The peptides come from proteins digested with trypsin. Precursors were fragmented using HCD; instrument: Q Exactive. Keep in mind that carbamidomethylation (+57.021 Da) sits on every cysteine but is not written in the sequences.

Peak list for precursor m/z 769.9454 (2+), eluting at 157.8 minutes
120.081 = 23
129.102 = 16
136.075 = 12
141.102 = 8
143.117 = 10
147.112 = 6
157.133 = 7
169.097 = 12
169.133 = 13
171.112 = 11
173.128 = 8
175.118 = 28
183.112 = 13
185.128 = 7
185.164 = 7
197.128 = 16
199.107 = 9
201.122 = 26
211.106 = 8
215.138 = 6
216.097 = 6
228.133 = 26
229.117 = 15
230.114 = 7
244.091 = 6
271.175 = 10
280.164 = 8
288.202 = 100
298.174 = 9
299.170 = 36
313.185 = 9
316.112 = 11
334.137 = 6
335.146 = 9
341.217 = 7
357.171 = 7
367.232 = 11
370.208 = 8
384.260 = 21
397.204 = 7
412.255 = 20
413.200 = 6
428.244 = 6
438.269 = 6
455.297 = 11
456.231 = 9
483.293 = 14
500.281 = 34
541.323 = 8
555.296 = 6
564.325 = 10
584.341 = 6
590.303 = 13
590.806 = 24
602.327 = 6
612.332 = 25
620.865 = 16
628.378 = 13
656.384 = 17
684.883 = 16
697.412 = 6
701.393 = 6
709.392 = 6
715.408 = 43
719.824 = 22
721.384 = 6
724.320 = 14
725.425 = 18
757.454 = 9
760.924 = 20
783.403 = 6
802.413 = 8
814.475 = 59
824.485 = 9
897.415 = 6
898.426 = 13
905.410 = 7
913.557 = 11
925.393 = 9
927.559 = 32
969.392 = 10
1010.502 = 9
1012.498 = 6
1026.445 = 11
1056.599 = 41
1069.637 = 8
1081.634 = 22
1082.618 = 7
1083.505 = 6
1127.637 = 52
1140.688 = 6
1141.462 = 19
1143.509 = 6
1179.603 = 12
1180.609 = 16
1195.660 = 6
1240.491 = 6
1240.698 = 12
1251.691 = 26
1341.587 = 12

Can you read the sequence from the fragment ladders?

Precursor m/z = 769.9454, charge = 2+, neutral mass = 1537.876 Da.

y ladder (C-terminus first), start = water + proton (19.018):
y1 175.118: +156.100 = R
y2 288.202: +113.084 = L/I
y4 500.281: +212.079 = a mass that would fit D + P
y5 628.378: +128.097 = K
y6 715.408: +87.030 = S
y7 814.475: +99.067 = V
y8 927.559: +113.084 = L/I
y9 1056.599: +129.040 = E
y10 1127.637: +71.038 = A
Interval from the last y ion to the full peptide (MH+): 411.25 = a gap, not read here

From a start of one proton (1.007), the b ions read from the N-terminal end:
b? 228.133: +227.126 = a mass that would fit A + R, or L/I + N, or Q + V
b? 299.170: +71.037 = A
b? 412.255: +113.085 = L/I
b? 483.293: +71.038 = A
b? 612.332: +129.039 = E
b? 824.485: +212.153 = a mass that would fit L/I + V
b? 1251.691: +427.206 = a gap, not read here
Last b ion to MH+ minus water: 269.18 = a mass that would fit L/I + R

The steps fix [227.126 Da]ALAELVSK[212.079 Da]LR, where a mass stands for residues that they leave open. Any L could be I.

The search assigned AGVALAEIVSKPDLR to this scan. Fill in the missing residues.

AGV accounts for the 227.126 gap (calc. 227.127).
PD accounts for the 212.079 gap (calc. 212.080).
The whole peptide comes to 1537.883 Da, against 1537.876 measured.

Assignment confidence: 99%
Interpreted peaks: 143.117 int(VA-CO) | 157.133 int(AL-CO) | 171.112 int(VA) | 175.118 y1+ | 185.128 int(AL) | 201.122 int(DL-CO) | 228.133 b3+ | 229.117 int(DL) | 271.175 y2-NH3+ | 288.202 y2+ | 299.170 b4+ | 313.185 int(SKP) | 341.217 int(GVAL) | 384.260 a5+ | 412.255 b5+ | 455.297 a6+ | 483.293 b6+ | 500.281 y4+ | 564.325 y10++ | 584.341 a7+ | 612.332 b7+ | 620.865 y11++ | 628.378 y5+ | 656.384 y12++ | 715.408 y6+ | 814.475 y7+ | 824.485 b9+ | 927.559 y8+ | 1056.599 y9+ | 1127.637 y10+ | 1251.691 b13+